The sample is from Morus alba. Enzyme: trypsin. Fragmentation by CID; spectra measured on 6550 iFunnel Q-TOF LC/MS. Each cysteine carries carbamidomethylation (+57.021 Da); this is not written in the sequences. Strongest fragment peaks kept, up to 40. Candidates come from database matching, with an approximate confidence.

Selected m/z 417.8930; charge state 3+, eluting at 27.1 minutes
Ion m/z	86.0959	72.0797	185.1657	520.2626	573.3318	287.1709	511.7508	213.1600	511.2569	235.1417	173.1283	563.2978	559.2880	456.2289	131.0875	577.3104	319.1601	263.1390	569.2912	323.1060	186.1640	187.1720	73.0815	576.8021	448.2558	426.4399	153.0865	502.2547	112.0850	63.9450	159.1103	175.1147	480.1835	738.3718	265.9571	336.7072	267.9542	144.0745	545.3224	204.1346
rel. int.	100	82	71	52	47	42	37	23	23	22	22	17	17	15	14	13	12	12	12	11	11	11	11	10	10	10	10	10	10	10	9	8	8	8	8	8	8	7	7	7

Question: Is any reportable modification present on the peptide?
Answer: Affirmative: deamidation on N9.

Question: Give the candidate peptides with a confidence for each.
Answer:
  VIQDNHIIN(deam)GK (probable)

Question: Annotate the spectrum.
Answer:
204.1346 y2
319.1601 y3
545.3224 y5
456.2289 y8++
520.2626 y9++
576.8021 y10++
213.1600 b2
511.2569 y9-H2O++
511.7508 y9-NH3++
185.1657 a2
72.0797 imm(V)
86.0959 imm(L/I)
73.0815 imm(V) 13C

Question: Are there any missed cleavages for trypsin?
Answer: None were missed.

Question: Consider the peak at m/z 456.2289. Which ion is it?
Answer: That's y8++ at m/z 456.2289, in other words the last 8 residues (DNHIINGK), charge 2+.

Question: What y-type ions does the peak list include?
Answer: y2, y3, y5, y8, y9 and y10.

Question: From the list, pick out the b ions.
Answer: b2.